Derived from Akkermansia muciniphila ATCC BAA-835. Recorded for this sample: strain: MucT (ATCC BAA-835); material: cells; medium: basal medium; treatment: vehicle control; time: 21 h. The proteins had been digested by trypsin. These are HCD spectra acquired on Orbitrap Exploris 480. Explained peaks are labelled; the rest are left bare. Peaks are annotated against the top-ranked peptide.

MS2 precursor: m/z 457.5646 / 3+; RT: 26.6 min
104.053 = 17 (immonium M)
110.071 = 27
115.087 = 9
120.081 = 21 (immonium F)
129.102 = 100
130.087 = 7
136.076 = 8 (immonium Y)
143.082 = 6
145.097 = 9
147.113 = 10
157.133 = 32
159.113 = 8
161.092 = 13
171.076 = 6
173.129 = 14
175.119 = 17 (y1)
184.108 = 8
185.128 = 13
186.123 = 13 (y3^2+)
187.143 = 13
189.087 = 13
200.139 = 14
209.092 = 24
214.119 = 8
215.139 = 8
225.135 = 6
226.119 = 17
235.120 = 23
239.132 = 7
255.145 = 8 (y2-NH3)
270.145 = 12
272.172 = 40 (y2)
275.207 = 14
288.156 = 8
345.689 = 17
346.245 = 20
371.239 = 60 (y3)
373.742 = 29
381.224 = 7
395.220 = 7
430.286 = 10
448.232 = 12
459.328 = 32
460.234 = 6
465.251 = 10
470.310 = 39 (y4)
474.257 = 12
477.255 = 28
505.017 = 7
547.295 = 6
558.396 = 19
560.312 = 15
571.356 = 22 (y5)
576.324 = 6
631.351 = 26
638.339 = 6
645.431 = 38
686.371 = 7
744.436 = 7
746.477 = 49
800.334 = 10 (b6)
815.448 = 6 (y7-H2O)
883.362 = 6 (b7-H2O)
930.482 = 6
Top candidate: MKYDFDTVVPR
Probability: 0.98
Modifications: none
Precursor mass error: +1.4 ppm
Cleavages seen: 5 of 10
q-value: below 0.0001
Protein match: cysteine-S-conjugate beta-lyase (Amuc_1798, B2UN05)
Protein positions: 1-11
Species: Akkermansia muciniphila
Precursor neutral mass: 1369.672 Da